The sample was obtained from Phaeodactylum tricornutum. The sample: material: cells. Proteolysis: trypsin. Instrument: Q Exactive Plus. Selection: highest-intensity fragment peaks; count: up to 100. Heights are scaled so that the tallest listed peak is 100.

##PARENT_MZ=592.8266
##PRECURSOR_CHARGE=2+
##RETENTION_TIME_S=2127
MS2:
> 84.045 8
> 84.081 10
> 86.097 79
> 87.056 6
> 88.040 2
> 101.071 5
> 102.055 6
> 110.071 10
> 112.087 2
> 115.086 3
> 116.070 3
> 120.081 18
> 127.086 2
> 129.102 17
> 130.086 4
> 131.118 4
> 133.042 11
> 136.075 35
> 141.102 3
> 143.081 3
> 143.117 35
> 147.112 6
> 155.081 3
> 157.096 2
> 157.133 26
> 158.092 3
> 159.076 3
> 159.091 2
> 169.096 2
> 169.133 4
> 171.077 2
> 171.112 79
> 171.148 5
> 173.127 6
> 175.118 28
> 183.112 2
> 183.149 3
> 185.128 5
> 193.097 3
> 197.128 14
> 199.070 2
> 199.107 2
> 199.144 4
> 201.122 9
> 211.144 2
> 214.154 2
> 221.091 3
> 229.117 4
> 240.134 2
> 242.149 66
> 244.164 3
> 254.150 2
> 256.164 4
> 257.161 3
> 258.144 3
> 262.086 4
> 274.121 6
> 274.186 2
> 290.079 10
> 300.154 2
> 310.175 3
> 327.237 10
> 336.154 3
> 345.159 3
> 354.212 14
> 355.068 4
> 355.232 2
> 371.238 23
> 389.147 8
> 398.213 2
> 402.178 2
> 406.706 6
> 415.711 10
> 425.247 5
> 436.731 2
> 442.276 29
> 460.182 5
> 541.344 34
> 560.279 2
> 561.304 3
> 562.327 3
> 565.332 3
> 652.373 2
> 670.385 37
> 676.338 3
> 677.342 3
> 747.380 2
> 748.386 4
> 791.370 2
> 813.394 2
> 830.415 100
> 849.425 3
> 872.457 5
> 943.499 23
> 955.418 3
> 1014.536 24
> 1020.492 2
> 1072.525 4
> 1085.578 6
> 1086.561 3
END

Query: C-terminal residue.
R, that is, arginine.

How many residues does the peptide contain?
Peptide length = 11 residues.

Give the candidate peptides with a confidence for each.
VAAIC[Carbamidomethyl]EVAPVR (confidence 99%)

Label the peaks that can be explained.
175.118 is y1, 274.186 is y2, 371.238 is y3, 442.276 is y4, 541.344 is y5, 670.385 is y6, 830.415 is y7, 415.711 is y7^2, 943.499 is y8, 1014.536 is y9, 1085.578 is y10, 171.112 is b2, 242.149 is b3, 355.232 is b4, 158.092 is y1-NH3, 257.161 is y2-NH3, 354.212 is y3-NH3, 425.247 is y4-NH3, 652.373 is y6-H2O, 813.394 is y7-NH3, 406.706 is y7-H2O^2, 143.117 is a2, 214.154 is a3, 327.237 is a4, 115.086 is internal-AA-CO, 141.102 is internal-AP-CO, 143.081 is internal-AA, 157.133 is internal-AI-CO, 169.096 is internal-AP, 169.133 is internal-PV-CO, 185.128 is internal-AI, 197.128 is internal-PV, 201.122 is internal-EV-CO, 229.117 is internal-EV, 256.164 is internal-AAI, 262.086 is internal-C[Carbamidomethyl]E-CO, 274.121 is internal-IC[Carbamidomethyl], 290.079 is internal-C[Carbamidomethyl]E, 300.154 is internal-EVA, 345.159 is internal-AIC[Carbamidomethyl], 389.147 is internal-C[Carbamidomethyl]EV, 460.182 is internal-C[Carbamidomethyl]EVA, 84.045 is Imm-E-H2O, 86.097 is Imm-L/I, 102.055 is Imm-E, 112.087 is Imm-R-NH3, 133.042 is Imm-C(cam)

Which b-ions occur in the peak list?
b2, b3 and b4.

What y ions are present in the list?
y1, y2, y3, y4, y5, y6, y7, y8, y9 and y10.

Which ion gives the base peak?
The peak at m/z 830.415 is y7: the last 7 residues (CEVAPVR), charge 1+.

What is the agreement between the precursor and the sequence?
The calculated m/z equals 592.8264; accordingly, the error equals +0.3 ppm.